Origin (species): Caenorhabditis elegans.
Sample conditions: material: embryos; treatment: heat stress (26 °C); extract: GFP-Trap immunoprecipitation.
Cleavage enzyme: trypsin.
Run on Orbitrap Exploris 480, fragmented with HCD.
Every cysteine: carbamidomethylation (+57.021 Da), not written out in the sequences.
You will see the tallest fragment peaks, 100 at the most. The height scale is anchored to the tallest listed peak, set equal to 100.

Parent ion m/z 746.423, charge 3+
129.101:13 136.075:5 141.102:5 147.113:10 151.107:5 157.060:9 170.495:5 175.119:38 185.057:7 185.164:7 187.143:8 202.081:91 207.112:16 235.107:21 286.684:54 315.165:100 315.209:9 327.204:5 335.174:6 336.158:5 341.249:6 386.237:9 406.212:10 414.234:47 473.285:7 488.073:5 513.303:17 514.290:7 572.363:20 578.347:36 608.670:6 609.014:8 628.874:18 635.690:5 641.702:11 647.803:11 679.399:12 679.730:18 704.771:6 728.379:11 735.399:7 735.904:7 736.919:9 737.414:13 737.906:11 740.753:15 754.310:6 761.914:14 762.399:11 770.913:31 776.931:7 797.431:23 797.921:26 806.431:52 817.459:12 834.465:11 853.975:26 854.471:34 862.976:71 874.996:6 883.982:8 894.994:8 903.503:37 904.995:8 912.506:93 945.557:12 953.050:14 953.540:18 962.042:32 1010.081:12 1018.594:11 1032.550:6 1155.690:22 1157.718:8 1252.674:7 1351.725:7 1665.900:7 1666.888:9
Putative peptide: SNLVVIAATNRPNSIDGALRR
Confidence: very likely, 90%
Modifications: none
Elemental formula: C94H165N33O30
Monoisotopic mass: 2236.2400 Da
Matched intensity: 67%
Cleavages seen: 9 of 20
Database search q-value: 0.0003
Source protein: Transitional endoplasmic reticulum ATPase homolog 1 (cdc-48.1, P54811)
Protein positions: 345-365
Protein's organism: Caenorhabditis elegans
Observed mass: 2236.247 Da
Order not shown by the fragments: S1-N2, T9-D16, G17-R20
Assignments: {"175.119": "y1", "572.363": "y5", "286.684": "y5++", "735.399": "y13++", "770.913": "y14++", "806.431": "y15++", "862.976": "y16++", "912.506": "y17++", "962.042": "y18++", "641.702": "y18+++", "1018.594": "y19++", "202.081": "b2", "315.165": "b3", "414.234": "b4", "513.303": "b5", "1665.900": "b16", "1351.725": "y12-NH3", "761.914": "y14-H2O++", "762.399": "y14-NH3++", "797.431": "y15-H2O++", "797.921": "y15-NH3++", "853.975": "y16-H2O++", "854.471": "y16-NH3++", "903.503": "y17-H2O++", "953.050": "y18-H2O++", "953.540": "y18-NH3++", "1010.081": "y19-NH3++", "185.057": "b2-NH3", "386.237": "a4", "740.753": "p-NH3+++", "735.904": "y13++ M+1"}